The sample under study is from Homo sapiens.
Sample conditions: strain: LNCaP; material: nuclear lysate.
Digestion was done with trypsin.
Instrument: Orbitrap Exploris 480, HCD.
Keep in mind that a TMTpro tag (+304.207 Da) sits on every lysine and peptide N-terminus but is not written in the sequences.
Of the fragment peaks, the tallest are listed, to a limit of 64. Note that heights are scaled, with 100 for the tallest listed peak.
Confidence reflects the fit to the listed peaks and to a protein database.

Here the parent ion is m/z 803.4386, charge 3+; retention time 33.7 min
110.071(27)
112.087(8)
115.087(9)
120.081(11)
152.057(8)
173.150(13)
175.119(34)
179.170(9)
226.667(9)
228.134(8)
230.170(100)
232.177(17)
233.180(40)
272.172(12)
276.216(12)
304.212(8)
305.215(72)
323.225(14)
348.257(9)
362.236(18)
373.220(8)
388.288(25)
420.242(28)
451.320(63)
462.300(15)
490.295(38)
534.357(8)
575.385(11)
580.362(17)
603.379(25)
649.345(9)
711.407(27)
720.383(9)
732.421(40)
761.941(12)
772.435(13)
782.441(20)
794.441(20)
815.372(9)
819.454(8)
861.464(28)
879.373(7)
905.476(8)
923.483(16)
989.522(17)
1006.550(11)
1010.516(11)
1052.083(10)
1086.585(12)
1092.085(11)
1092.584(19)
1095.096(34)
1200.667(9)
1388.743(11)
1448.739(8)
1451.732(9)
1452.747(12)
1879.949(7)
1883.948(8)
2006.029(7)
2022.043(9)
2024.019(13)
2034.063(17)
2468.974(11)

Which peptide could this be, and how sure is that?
{"GQIEEQKEM(ox)MEK": "probable, 85%", "GQIEEQKEMM(ox)EK": "unlikely, 10%"}
These differ only in where the modification sits.

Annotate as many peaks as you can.
* 305.215 = intact tag
* 362.236 = b1
* 451.320 = y1
* 462.300 = a2
* 490.295 = b2
* 575.385 = a3
* 580.362 = y2
* 603.379 = b3
* 711.407 = y3
* 732.421 = b4
* 794.441 = y4-CH4SO
* 819.454 = EEQK internal
* 861.464 = b5
* 923.483 = y5-CH4SO
* 989.522 = b6

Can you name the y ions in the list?
y1, y2 and y3.

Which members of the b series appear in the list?
b1, b2, b3, b4, b5 and b6.

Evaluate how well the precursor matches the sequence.
m/z calculated: 803.4376. Resulting error: +1.3 ppm.